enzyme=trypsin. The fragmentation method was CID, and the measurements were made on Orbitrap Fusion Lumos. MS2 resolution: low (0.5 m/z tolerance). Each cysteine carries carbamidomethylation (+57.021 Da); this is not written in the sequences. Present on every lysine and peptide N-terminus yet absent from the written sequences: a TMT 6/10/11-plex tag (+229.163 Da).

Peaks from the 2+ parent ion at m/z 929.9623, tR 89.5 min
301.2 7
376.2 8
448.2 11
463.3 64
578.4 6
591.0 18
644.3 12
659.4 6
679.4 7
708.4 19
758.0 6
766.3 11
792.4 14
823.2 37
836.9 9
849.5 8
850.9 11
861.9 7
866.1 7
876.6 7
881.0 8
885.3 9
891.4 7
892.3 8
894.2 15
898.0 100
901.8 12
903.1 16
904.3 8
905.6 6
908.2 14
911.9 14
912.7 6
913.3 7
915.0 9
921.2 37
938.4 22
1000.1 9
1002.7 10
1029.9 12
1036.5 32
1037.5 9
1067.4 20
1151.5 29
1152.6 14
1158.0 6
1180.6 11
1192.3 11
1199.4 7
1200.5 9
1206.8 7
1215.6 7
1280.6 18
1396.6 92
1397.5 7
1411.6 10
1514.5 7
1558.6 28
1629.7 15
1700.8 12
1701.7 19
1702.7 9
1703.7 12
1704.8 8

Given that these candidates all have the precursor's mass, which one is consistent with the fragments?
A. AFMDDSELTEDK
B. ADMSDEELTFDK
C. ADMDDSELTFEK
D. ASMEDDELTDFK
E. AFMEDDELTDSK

Answer: E
Matched fragment ions of the b and y series: 6 for A, 3 for B, 4 for C, 3 for D and 19 for E.

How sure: firm
Ion assignments: 301.2 (b1), 376.2 (y1), 448.2 (b2), 463.3 (y2), 578.4 (y3), 679.4 (y4), 708.4 (b4), 792.4 (y5), 823.2 (b5), 921.2 (prec-H2O++), 938.4 (b6), 1036.5 (y7), 1037.5 (y7 13C), 1067.4 (b7), 1151.5 (y8), 1152.6 (y8 13C), 1180.6 (b8), 1280.6 (y9), 1396.6 (b10), 1397.5 (b10 13C), 1411.6 (y10), 1558.6 (y11)